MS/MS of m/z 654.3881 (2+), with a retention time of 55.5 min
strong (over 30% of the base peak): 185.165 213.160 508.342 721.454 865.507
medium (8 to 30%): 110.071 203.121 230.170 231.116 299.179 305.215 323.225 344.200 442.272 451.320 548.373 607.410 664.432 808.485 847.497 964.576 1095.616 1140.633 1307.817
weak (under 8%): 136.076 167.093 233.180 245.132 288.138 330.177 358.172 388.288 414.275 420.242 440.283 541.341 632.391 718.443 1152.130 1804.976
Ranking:
1. VIMVGSGGVGK[+304.2071], 0.99
PTMs: a TMTpro tag on K11; Molecular formula: C51[13C]7H103N13[15N]2O16S; Calculated monoisotopic mass: 1306.7603 Da; Precursor error: +1.0 ppm; Intensity explained: 76%; Cleavages seen: 9 of 10; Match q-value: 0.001; Observed mass: 1306.762 Da
Peak labels:
m/z 185.165: a2
m/z 203.121: internal MV-CO
m/z 213.160: b2
m/z 231.116: internal MV
m/z 245.132: internal IM
m/z 288.138: internal MVG
m/z 305.215: whole tag
m/z 344.200: b3
m/z 451.320: y1
m/z 508.342: y2
m/z 607.410: y3
m/z 664.432: y4
m/z 721.454: y5
m/z 808.485: y6
m/z 847.497: y7-H2O
m/z 865.507: y7
m/z 964.576: y8
m/z 1095.616: y9

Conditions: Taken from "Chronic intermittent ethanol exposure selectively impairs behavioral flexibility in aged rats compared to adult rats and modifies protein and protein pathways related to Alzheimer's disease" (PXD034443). The origin of the sample is Rattus norvegicus. Recorded for this sample: material: hippocampus; time: young adult (8 weeks old at start); tmt mix: ethanol gavage and water gavage rats; fraction: 9. Peptides were generated by digestion with trypsin. The data come from Q Exactive HF.